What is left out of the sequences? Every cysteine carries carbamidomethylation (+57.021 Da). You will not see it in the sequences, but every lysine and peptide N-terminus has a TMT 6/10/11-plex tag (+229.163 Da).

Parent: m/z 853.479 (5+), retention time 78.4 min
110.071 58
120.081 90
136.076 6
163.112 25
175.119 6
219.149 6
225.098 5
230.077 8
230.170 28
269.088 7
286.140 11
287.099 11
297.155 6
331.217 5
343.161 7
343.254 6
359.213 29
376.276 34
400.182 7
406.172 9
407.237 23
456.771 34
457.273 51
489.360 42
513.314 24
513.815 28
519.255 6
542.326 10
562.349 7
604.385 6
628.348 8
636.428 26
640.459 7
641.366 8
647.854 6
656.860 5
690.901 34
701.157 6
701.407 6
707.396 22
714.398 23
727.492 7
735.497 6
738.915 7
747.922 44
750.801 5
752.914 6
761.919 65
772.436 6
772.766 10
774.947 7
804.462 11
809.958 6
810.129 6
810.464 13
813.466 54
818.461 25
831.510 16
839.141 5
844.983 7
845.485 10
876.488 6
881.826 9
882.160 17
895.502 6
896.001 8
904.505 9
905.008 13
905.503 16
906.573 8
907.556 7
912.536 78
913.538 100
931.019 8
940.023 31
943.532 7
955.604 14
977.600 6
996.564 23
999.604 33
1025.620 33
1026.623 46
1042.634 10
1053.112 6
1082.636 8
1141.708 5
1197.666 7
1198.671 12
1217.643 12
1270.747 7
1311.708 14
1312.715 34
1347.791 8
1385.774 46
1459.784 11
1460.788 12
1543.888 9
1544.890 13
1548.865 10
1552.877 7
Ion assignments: 376.276 y(1) +K, 489.360 y(2) +L, 636.428 y(3) +F, 735.497 y(4) +V, 977.600 y(7) +AGN, 641.366 b(7)++, 690.901 b(8)++ +V, 774.947 b(10)++ +PA, 810.464 b(11)++ +A, 904.505 b(13)++ +TS, 940.023 b(14)++ +A, 996.564 b(15)++ +I, 1053.112 b(16)++ +I, 895.502 b(13)-H2O++, 931.019 b(14)-H2O++, 286.140 int DGI, 287.099 int NDG, 297.155 int PAQ, 343.161 int DGIG, 400.182 int NDGI, 120.081 immonium F, 230.170 tag ion, 896.001 b(13)-H2O++ M+1, 905.008 b(13)++ M+1, 905.503 b(13)++ M+2
Suggested sequence: FAAEEFKVPAATSAIITNDGIGINPAQTAGNVFLK - 90%
PTMs: only the fixed ones
Chemical formula: C186[13C]12H315N44[15N]3O56
Theoretical neutral mass: 4262.3559 Da
Matched intensity: 26%
Backbone bonds with an ion: 13 of 34
Species: Mus musculus
Neutral mass: 4262.359 Da
Residues the ladder does not order: F1-K7, P9-A10, T12-S13, T17-T28, A29-N31

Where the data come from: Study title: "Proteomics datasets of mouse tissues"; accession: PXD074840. Species sampled: Mus musculus. Sample conditions: strain: C57BL/6N; sex: male and female mixed in TMT set. Protein digestion was performed with trypsin. Peptides were fragmented with HCD and the spectra were recorded on Orbitrap Exploris 240.